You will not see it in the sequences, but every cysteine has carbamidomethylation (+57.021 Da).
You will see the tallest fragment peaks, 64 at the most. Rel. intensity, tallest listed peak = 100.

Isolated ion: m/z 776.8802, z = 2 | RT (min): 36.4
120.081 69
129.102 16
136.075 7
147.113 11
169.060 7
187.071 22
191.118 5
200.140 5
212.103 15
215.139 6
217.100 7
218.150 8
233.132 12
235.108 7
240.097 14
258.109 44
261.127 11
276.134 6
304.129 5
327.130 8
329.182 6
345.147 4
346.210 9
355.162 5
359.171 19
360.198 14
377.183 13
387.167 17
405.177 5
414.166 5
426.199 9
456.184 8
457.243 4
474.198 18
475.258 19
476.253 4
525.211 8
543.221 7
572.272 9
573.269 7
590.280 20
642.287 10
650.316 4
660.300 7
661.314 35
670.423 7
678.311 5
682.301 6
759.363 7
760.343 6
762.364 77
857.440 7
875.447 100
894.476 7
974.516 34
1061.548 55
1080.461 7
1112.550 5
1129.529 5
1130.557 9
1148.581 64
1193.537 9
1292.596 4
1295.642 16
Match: EGAFSSVLTADEQAK
Certainty: high, 99%
Modified residues: none
Formula: C66H105N17O26
Explained intensity: 73%
Bonds covered: 12 of 14
Order taken from the database: E1-G2, D11-E12
Fragment annotation:
| m/z | ion |
|---|---|
| 875.447 | y8 |
| 762.364 | y7 |
| 120.081 | imm F |
| 1148.581 | y11 |
| 1061.548 | y10 |
| 258.109 | b3 |
| 661.314 | y6 |
| 974.516 | y9 |
| 187.071 | b2 |
| 590.280 | y5 |
| 474.198 | b5-H2O |
| 387.167 | b4-H2O |
| 129.102 | y1-H2O |
| 1295.642 | y12 |
| 240.097 | b3-H2O |
| 377.183 | a4 |
| 147.113 | y1 |
| 346.210 | y3 |
| 572.272 | y5-H2O |
| 218.150 | y2 |
| 235.108 | internal FS |
| 660.300 | b7-H2O |
| 169.060 | b2-H2O |
| 857.440 | y8-H2O |
| 215.139 | internal LT |
| 276.134 | internal GAF |
| 329.182 | y3-NH3 |
| 405.177 | b4 |
| 200.140 | y2-H2O |
| 678.311 | b7 |
| 457.243 | y4-H2O |
| 650.316 | a7 |

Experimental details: In terms of species, the sample is from Stylophora pistillata. Proteins were digested with trypsin. MS/MS fragmentation: HCD.